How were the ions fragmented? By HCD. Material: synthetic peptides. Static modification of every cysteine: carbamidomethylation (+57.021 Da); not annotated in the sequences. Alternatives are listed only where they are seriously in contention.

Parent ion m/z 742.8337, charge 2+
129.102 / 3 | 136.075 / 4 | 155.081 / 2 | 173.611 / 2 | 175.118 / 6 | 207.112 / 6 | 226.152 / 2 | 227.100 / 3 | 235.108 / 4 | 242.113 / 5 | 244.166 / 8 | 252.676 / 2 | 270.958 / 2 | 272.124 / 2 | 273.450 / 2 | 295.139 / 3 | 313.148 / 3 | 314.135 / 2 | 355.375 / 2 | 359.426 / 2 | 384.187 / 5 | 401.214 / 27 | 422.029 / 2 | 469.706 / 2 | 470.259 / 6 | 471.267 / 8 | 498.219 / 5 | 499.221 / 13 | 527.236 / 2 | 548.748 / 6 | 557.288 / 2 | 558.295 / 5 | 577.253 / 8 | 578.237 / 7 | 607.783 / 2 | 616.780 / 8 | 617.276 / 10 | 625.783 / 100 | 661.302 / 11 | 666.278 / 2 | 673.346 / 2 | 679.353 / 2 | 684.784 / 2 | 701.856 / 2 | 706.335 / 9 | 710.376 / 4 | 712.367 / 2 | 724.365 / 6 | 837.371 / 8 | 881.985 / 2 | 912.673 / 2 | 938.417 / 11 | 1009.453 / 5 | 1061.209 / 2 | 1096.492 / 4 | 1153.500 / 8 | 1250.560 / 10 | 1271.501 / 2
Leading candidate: YAPGSATMKECNR (prob. 99%)
Modifications: only the fixed ones | Molecular formula: C60H97N19O21S2 | Bonds covered: 10 of 12 | Order not shown by the fragments: E10-N12
Matched peaks:
| m/z | ion |
|---|---|
| 175.118 | y1 +R |
| 578.237 | y4 +ECN |
| 706.335 | y5 +K |
| 837.371 | y6 +M |
| 938.417 | y7 +T |
| 469.706 | y7^2+ |
| 1009.453 | y8 +A |
| 1096.492 | y9 +S |
| 548.748 | y9^2+ |
| 1153.500 | y10 +G |
| 577.253 | y10^2+ |
| 1250.560 | y11 +P |
| 625.783 | y11^2+ |
| 661.302 | y12^2+ +A |
| 235.108 | b2 +YA |
| 616.780 | y11-H2O^2+ |
| 617.276 | y11-NH3^2+ |
| 207.112 | a2 |
| 155.081 | internal-PG |
| 242.113 | internal-PGS |
| 313.148 | internal-APGS |
| 136.075 | immonium Y |